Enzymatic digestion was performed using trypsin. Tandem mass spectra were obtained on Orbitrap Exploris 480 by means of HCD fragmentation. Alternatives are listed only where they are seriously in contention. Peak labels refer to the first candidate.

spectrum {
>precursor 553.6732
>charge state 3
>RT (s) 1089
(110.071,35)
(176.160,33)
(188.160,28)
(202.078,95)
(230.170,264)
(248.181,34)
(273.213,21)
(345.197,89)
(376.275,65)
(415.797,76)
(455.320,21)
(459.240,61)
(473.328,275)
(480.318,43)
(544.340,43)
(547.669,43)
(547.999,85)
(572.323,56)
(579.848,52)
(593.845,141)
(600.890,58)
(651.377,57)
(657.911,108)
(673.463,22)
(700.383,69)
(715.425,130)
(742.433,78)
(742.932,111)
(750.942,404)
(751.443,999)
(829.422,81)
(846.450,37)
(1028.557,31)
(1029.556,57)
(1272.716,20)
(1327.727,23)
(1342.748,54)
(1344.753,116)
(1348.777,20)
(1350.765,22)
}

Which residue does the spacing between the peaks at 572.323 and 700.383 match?
The spacing of 128.060 matches glutamine (Q), whose residue mass is 128.059.

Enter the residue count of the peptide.
A total of 8 residues.

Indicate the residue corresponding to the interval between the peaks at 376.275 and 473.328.
The interval measures 97.053 and matches proline (P), residue mass 97.053.

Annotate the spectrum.
mz,ion
473.328,y2+
230.170,whole tag
593.845,b6++
657.911,y7++
345.197,b1+
547.999,prec-NH3+++
829.422,b5+
415.797,y3++
700.383,b4+
376.275,y1+
459.240,b2+
600.890,y6++
572.323,b3+
480.318,y4++
547.669,prec-H2O+++
455.320,y2-H2O+

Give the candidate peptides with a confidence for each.
#1 [+229.1629]-DNLQEK[+229.1629]PK[+229.1629] | confident, 99%

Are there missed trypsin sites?
No.

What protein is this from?
DNA polymerase III subunit alpha (AOB46_04685, A0A0N0IXE4, Chryseobacterium indologenes), residues 120 to 127 (not unique: other genes encoding it, 3).

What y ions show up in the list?
y1, y2, y3, y4, y6 and y7.

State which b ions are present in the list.
b1, b2, b3, b4, b5 and b6.